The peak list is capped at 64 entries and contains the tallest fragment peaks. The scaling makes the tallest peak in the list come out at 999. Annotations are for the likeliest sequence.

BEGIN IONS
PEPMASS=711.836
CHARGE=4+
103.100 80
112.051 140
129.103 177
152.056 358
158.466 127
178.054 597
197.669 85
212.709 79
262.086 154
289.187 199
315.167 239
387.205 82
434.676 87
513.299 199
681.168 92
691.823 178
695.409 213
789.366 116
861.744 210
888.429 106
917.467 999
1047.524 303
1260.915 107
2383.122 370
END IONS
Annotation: 129.103 is y1-H2O; 262.086 is b2; 289.187 is y3; 315.167 is internal NTV; 861.744 is y22+++; 917.467 is y8; 2383.122 is y20
Proposed peptides:
1. M[Oxidation]NTVC[Carbamidomethyl]THC[Carbamidomethyl]QAINRIPDDRIEDAAK: 60%

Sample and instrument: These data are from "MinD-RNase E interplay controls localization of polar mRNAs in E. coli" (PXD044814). The sample derives from Escherichia coli. Sample conditions: strain: chi1488 (minicell-producing); material: minicells (cell poles); extract: anti-GFP pull-down of MS2-GFP-bound RNA, on-bead tryptic digest. Enzymatic digestion was performed using trypsin. Instrument of acquisition: Q Exactive Plus. Fragments with a clear isotope pattern were recalculated as singly charged ions.